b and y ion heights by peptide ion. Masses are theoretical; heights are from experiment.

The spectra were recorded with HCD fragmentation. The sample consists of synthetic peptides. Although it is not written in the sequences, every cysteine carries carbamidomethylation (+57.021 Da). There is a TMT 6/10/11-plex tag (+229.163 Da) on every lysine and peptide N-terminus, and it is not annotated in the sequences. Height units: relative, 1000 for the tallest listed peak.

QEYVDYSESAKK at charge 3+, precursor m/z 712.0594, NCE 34
<358.229, 340> b1 | <367.270, 80> y2(2+) | <376.276, 270> y1 | <402.789, 100> y3(2+) | <446.305, 520> y4(2+)
<487.271, 320> b2 | <510.826, 90> y5(2+) | <554.342, 110> y6(2+) | <635.874, 1000> y7(2+) | <650.335, 180> b3
<693.387, 180> y8(2+) | <733.534, 50> y2 | <742.922, 110> y9(2+) | <749.403, 120> b4 | <804.571, 40> y3
<824.453, 160> y10(2+) | <864.430, 360> b5 | <879.951, 90> b11(2+) | <888.975, 220> y11(2+) | <891.603, 60> y4
<1020.645, 30> y5 | <1027.493, 30> b6 | <1107.677, 40> y6 | <1243.568, 30> b8 | <1270.741, 10> y7
<1385.768, 10> y8

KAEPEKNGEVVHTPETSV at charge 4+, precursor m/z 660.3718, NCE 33
<118.086, 50> y1 | <205.118, 130> y2 | <294.218, 30> b1(2+) | <306.166, 100> y3 | <394.258, 270> b3(2+)
<495.640, 40> b7(3+) | <507.305, 30> b5(2+) | <532.261, 470> y5 | <557.661, 230> b9(3+) | <590.684, 440> b10(3+)
<623.706, 1000> b11(3+) | <633.309, 110> y6 | <669.393, 990> b12(3+) | <703.075, 770> b13(3+) | <778.440, 100> b15(3+)
<835.988, 80> b9(2+) | <885.522, 200> b10(2+) | <926.486, 50> y15(2+) | <935.056, 560> b11(2+)

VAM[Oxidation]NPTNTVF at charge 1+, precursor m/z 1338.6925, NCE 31
<329.239, 576> b1 | <400.276, 796> b2 | <547.311, 458> b3 | <661.354, 1000> b4 | <678.346, 237> y6
<758.407, 85> b5 | <792.389, 51> y7 | <859.455, 169> b6 | <973.497, 390> b7 | <1074.545, 424> b8
<1173.614, 254> b9

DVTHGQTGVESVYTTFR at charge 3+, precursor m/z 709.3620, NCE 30
<175.119, 820> y1 | <341.690, 340> b4(2+) | <345.197, 460> b1 | <370.200, 580> b5(2+) | <423.235, 100> y3
<434.230, 1000> b6(2+) | <444.266, 180> b2 | <484.754, 330> b7(2+) | <513.264, 800> b8(2+) | <524.283, 70> y4
<545.313, 640> b3 | <562.799, 350> b9(2+) | <627.320, 410> b10(2+) | <670.836, 120> b11(2+) | <687.346, 400> y5
<739.394, 250> b5 | <786.414, 180> y6 | <873.446, 490> y7 | <1002.489, 510> y8 | <1101.557, 100> y9
<1158.579, 410> y10 | <1259.627, 270> y11